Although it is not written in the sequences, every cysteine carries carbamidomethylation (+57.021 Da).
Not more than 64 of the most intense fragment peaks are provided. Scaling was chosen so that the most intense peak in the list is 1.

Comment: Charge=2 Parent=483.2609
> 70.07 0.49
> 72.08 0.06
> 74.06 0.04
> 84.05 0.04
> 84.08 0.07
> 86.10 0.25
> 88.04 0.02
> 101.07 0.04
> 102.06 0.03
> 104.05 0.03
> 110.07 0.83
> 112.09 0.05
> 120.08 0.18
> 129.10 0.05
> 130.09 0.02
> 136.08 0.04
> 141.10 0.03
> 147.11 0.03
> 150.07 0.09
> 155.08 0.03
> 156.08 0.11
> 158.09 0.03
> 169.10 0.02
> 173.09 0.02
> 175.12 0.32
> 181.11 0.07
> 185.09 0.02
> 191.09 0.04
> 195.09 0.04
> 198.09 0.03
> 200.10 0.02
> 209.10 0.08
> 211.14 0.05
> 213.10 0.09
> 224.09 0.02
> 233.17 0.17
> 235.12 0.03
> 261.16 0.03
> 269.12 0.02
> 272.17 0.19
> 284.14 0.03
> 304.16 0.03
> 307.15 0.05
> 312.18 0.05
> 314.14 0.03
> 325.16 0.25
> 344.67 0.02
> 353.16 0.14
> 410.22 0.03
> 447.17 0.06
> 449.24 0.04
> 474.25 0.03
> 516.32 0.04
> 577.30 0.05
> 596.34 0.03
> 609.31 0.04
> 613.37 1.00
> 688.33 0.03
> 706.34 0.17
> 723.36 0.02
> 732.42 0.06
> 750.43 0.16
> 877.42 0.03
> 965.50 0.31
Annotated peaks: {"y5": 613.37, "imm(H)": 110.07, "imm(P)": 70.07, "y1": 175.12, "imm(L/I)": 86.10, "a4": 325.16, "y6": 750.43, "b4": 353.16, "internal AH": 209.10, "internal AH-CO": 181.11, "y6-H2O": 732.42, "imm(V)": 72.08, "imm(R-NH3)": 112.09, "internal PL": 211.14, "y4": 516.32, "imm(E-H2O)": 84.05, "y5-NH3": 596.34, "internal HP": 235.12, "y1-NH3": 158.09, "b3-H2O": 198.09, "imm(E)": 102.06, "prec-H2O++": 474.25, "y2": 304.16}
Call: GSAHPLVER (prob. 99%)
PTMs: none | Molecular formula: C41H68N14O13 | Matched intensity: 62% | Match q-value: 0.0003 | Source protein: Mg(2+) transport ATPase (SRIMR7_06040, A0ABY3YVM6) | Position in protein: 217-225 | Order taken from the database: G1-A3, L6-V7

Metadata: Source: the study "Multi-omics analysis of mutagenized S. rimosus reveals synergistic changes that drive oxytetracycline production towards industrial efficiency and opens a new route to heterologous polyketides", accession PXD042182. Source species: Streptomyces rimosus subsp. rimosus. Digestion protease: trypsin. Recorded on Q Exactive HF. Processing: isotope clusters collapsed and converted to charge 1; other peaks left as measured.